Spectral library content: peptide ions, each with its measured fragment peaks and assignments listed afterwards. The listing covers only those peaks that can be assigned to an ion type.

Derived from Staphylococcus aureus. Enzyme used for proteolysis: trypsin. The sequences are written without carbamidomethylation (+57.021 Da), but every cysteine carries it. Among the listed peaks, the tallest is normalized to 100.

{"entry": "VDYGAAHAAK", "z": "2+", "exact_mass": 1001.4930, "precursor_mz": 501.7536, "peak_list": [[72.081, 100, "imm V"], [136.076, 90, "imm Y"], [625.342, 51, "y7"], [215.103, 37, "b2"], [187.108, 34, "a2"], [788.405, 30, "y8"], [394.706, 25, "y8²⁺"], [903.433, 24, "y9"], [129.102, 23, "y1-H2O"], [201.124, 21, "y2-NH3"], [147.113, 17, "y1"], [84.081, 15, "imm K-NH3"], [251.103, 15, "internal DY-CO"], [426.247, 14, "y4"], [568.322, 14, "y6"], [497.288, 10, "y5"], [130.086, 8, "y1-NH3"], [452.217, 8, "y9²⁺"], [289.186, 7, "y3"], [110.072, 6, "imm H"], [218.151, 5, "y2"], [336.119, 5, "internal DYG"], [209.104, 5, "internal AH"], [221.092, 5, "internal YG"], [386.192, 4, "y8-NH3²⁺"], [279.098, 4, "internal DY"], [292.130, 4, "internal YGA"], [337.163, 4, "internal GAAH"], [280.141, 4, "internal AAH"], [351.177, 4, "internal AAHA"]]}
Probability: 99%

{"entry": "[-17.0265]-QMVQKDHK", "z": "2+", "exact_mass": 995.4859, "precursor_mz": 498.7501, "peak_list": [[129.102, 100, "y1-H2O"], [72.082, 90, "imm V"], [84.081, 80, "imm K-NH3"], [284.172, 65, "y2"], [490.246, 47, "precursor-NH3²⁺"], [489.745, 42, "precursor-H2O²⁺"], [147.113, 38, "y1"], [110.072, 38, "imm H"], [266.162, 33, "y2-H2O"], [130.086, 26, "y1-NH3"], [713.332, 25, "b6"], [101.072, 25, "imm Q"], [527.293, 20, "y4"], [342.148, 15, "b3"], [101.108, 14, "imm K"], [638.329, 12, "y5-NH3"], [399.199, 11, "y3"], [655.350, 11, "y5"], [228.137, 10, "internal VQ"], [359.174, 10, "internal MVQ"], [369.207, 10, "y6-NH3²⁺"], [215.085, 10, "a2"], [377.715, 10, "y6²⁺"], [243.081, 10, "b2"], [84.045, 9, "a1"], [509.285, 8, "y4-H2O"], [850.384, 7, "b7"], [319.671, 7, "y5-NH3²⁺"], [328.181, 7, "y5²⁺"], [253.094, 7, "internal DH"], [104.053, 6, "imm M"]]}
Probability: 99%

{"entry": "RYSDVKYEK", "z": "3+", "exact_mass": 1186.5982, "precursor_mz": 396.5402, "peak_list": [[129.102, 100, "y1-H2O"], [522.231, 73, "b4"], [84.081, 68, "imm K-NH3"], [136.076, 33, "imm Y"], [439.218, 31, "y3"], [147.113, 26, "y1"], [333.695, 24, "y5²⁺"], [567.314, 18, "y4"], [130.086, 17, "y1-NH3"], [621.303, 11, "b5"], [84.045, 8, "imm E-H2O"], [102.055, 7, "imm E"], [284.161, 6, "y4²⁺"], [258.144, 6, "y2-H2O"], [275.647, 6, "y4-NH3²⁺"], [505.203, 5, "b4-NH3"], [88.040, 5, "imm D"], [407.200, 4, "b3"], [101.108, 4, "imm K"], [276.155, 4, "y2"]]}
Probability: 99%

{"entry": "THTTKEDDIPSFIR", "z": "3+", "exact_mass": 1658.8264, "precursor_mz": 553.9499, "peak_list": [[619.358, 100, "y5"], [310.182, 29, "y5²⁺"], [239.114, 27, "b2"], [522.305, 22, "y4"], [464.705, 16, "b8²⁺"], [928.403, 12, "b8"], [455.699, 9, "b8-H2O²⁺"], [185.093, 8, "internal PS"], [175.120, 7, "y1"], [732.443, 7, "y6"], [435.273, 6, "y3"], [120.081, 5, "imm F"], [910.391, 5, "b8-H2O"], [340.162, 5, "b3"], [847.470, 4, "y7"], [407.193, 4, "b7²⁺"], [1091.545, 4, "y9"], [602.333, 4, "y5-NH3"], [813.377, 4, "b7"], [962.501, 4, "y8"], [1041.488, 4, "b9"], [711.366, 4, "y12²⁺"], [610.323, 4, "y10²⁺"], [211.120, 3, "a2"], [441.211, 3, "b4"], [157.097, 2, "internal PS-CO"], [521.249, 2, "b9²⁺"], [398.185, 2, "b7-H2O²⁺"], [332.161, 2, "internal PSF"], [423.198, 2, "b4-H2O"], [680.339, 2, "b6-H2O"], [203.102, 2, "internal TT"]]}
Probability: 99%